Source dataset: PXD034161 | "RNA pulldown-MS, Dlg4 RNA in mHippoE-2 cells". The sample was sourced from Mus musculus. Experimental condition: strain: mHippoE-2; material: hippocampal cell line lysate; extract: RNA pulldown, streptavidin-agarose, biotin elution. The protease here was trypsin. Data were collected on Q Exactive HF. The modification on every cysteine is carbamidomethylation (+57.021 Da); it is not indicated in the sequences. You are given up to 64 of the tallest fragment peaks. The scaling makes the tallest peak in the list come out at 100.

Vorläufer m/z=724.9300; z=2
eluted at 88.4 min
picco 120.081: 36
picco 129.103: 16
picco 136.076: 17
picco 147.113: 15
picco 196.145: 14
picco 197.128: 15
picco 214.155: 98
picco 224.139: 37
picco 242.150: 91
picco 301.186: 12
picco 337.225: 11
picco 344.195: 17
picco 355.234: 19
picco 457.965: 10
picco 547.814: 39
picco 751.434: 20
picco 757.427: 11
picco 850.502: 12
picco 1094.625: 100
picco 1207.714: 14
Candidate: QILPFVYQTIVK
ID confidence: good
Lower-ranked matches: none
Mods: none; Calculated monoisotopic mass: 1447.8439 Da; Source protein: 5'-3' exoribonuclease 1 (Xrn1, P97789); Residues the ladder does not order: Q1-I2, P4-F5, Y7-V11
Annotated peaks:
* 147.113 = y(1)+
* 751.434 = y(6)+
* 850.502 = y(7)+
* 1094.625 = y(9)+
* 547.814 = y(9)++
* 1207.714 = y(10)+
* 242.150 = b(2)+
* 355.234 = b(3)+
* 129.103 = y(1)-H2O+
* 224.139 = b(2)-H2O+
* 337.225 = b(3)-H2O+
* 214.155 = a(2)+
* 344.195 = int. PFV
* 120.081 = imm. F
* 136.076 = imm. Y